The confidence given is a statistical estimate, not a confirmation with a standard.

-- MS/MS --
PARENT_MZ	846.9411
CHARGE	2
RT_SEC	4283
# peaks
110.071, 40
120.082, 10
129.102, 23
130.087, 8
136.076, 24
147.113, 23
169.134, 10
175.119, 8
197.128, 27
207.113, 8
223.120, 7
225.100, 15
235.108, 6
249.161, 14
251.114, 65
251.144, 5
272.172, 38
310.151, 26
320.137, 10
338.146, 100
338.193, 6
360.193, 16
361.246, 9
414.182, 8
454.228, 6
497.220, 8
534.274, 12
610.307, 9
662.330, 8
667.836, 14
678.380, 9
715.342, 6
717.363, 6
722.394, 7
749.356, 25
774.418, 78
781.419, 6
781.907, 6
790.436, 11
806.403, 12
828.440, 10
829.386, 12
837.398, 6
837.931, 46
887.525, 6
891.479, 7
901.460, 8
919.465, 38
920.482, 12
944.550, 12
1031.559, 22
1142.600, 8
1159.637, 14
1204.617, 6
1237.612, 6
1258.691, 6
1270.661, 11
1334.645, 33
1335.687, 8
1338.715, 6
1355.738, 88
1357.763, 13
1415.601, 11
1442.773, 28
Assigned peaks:
147.113 y1 +K
361.246 y3 +TL
774.418 y7
1031.559 y10 +SGL
1258.691 y12 +VQ
1355.738 y13 +P
678.380 y13^2
1442.773 y14 +S
251.114 b2 +(ac)-AH
338.146 b3 +S
534.274 b5 +PV
662.330 b6 +Q
749.356 b7 +S
919.465 b9 +GL
129.102 y1-H2O
130.087 y1-NH3
1142.600 y11-NH3
1338.715 y13-NH3
781.419 y15-H2O^2
781.907 y15-NH3^2
320.137 b3-H2O
901.460 b9-H2O
223.120 a2
310.151 a3
837.931 prec-H2O^2
169.134 internal PV-CO
197.128 internal PV
225.100 internal HS
414.182 internal PGMQ
110.071 H immonium
Peptide candidates:
1. (ac)-AHSPVQSGLPGMQTLK	99%
Mods: acetylation on the N-terminus
Elemental formula: C73H121N21O23S
Theoretical neutral mass: 1691.8665 Da
Mass error: +0.7 ppm
Cleavages seen: 9 of 15
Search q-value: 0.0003
Protein: Serine/threonine-protein kinase 24 (Stk24, B0LT89)

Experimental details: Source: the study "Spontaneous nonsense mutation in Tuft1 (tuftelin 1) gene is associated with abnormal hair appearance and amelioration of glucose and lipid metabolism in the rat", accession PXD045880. The specimen is from Rattus norvegicus. Sample details: strain: BXH6 recombinant inbred; material: liver; genotype: wild type. Peptides were produced with trypsin as the protease. Instrument = Orbitrap Exploris 480; fragmentation = HCD.